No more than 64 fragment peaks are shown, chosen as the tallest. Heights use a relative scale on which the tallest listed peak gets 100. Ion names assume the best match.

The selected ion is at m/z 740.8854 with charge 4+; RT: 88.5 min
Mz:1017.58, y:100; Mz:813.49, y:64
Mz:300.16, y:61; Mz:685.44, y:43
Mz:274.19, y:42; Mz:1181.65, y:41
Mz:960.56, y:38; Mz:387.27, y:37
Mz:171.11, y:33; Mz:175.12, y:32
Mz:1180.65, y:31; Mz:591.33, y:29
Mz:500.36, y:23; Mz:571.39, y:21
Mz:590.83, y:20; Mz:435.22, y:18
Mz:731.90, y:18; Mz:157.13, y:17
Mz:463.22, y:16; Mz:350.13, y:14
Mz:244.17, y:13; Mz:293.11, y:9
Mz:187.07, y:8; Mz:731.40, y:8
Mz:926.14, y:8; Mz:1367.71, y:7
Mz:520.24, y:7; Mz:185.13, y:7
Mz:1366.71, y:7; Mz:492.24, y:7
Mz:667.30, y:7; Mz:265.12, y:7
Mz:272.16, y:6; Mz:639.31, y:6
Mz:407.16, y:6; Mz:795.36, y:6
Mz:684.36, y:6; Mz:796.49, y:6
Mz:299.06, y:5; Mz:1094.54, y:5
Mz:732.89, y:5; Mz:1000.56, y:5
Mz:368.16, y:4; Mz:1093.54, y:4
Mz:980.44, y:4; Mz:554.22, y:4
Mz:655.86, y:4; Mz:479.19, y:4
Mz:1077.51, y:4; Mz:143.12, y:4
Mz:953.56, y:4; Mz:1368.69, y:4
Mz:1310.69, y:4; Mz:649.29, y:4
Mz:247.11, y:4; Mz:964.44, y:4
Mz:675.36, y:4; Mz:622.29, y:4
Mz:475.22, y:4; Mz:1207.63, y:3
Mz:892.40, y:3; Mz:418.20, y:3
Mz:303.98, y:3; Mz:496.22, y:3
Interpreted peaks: 244.17 is y(2), 926.14 is y(24)^3+, 185.13 is b(2), 300.16 is b(3), 667.30 is b(12)-18^2+, 157.13 is a(2), 272.16 is a(3)
Candidates, best first:
* ALDQNM[Oxidation]EHTPVVFEDVTLHQAVILPK [0.60]
Neutral mass: 2959.512 Da
Apparently also in the isolation window: LGEYGFQNALIVR [z=2] - 171.11 is b(2), 175.12 is y(1), 274.19 is y(2), 387.27 is y(3), 463.22 is b(4), 500.36 is y(4), 520.24 is b(5), 571.39 is y(5), 685.44 is y(6), 813.49 is y(7), 960.56 is y(8), 980.44 is b(9), 1017.58 is y(9), 1180.65 is y(10), 1366.71 is y(12)

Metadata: Sample: Bos taurus. Conditions of this sample: material: testes parenchyma. Protein digestion was performed with trypsin. Instrument = Q Exactive; fragmentation = HCD.